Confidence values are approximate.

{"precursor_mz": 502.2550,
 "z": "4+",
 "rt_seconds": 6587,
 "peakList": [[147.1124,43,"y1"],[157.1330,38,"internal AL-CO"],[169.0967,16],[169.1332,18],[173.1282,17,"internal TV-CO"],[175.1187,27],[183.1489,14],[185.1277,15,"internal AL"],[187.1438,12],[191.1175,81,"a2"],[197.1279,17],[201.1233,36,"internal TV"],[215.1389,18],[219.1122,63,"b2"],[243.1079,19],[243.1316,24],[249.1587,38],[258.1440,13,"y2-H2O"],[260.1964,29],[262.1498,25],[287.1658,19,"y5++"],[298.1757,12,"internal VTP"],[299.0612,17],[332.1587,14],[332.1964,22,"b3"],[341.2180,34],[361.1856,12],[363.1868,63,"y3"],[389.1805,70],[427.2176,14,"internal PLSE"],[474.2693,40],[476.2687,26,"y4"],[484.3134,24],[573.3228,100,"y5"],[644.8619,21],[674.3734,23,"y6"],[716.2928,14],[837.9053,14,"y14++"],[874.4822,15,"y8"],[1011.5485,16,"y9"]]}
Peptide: FALYTDFHHTVTPLSEK [very strong, 99%]
Mods: none; Molecular formula: C94H136N22O27; Mass error: -1.8 ppm; Share of listed intensity explained: 56%; Backbone bonds with an ion: 9 of 16; Protein match: C-22 sterol desaturase ERG5 (ERG5, P54781); Location: 493-509; Species: Saccharomyces cerevisiae; Observed mass: 2004.991 Da; Order not fixed by the main ion series: F1-A2, Y4-H8, T10-V11, S15-E16

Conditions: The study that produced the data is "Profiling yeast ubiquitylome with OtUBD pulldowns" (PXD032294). Sample from Saccharomyces cerevisiae. The sample: material: whole cell lysate, affinity pulldown eluate; medium: YPD; time: mid-exponential phase. The proteins underwent trypsin digestion. Recorded on Q Exactive.